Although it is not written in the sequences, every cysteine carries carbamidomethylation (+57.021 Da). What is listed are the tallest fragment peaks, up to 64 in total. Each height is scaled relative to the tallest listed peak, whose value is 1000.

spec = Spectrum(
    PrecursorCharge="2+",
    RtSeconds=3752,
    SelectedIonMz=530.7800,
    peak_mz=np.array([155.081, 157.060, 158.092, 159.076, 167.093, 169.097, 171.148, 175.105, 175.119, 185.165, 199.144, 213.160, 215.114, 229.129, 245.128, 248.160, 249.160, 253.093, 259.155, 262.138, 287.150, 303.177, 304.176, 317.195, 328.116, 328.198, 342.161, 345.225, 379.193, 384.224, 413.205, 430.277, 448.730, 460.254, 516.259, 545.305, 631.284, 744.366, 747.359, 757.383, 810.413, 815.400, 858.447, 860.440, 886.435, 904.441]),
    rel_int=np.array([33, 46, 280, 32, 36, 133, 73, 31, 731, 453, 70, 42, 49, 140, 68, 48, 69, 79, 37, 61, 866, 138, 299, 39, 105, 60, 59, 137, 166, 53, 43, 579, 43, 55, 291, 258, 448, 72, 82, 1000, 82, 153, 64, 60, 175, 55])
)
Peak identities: 158.092 is y1-17; 175.119 is y1; 229.129 is y2-17; 287.150 is b2-17; 304.176 is b2; 317.195 is y3; 328.116 is PDD internal; 379.193 is y7^2; 430.277 is y4; 448.730 is y8-17^2; 516.259 is b4; 545.305 is y5; 631.284 is b5; 744.366 is b6; 757.383 is y7; 815.400 is b7; 858.447 is a8; 886.435 is b8
Proposed peptide: FRPDDLAAR (prob. 99%)
Formula: C46H73N15O14
Monoisotopic mass: 1059.5461 Da
From protein: Probable chemotaxis protein (PA3349, Q9HYP7)
Residues: 291-299
Protein's organism: Pseudomonas aeruginosa
Precursor neutral mass: 1059.545 Da
Residues whose order the peaks leave open: F1-R2, P3-D4

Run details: Sample species: Pseudomonas aeruginosa PAO1. Recorded for this sample: material: cells; medium: M9 minimal medium; time: 16 h (mid-log phase). Proteins were proteolysed with trypsin. The instrument in this experiment was Q Exactive.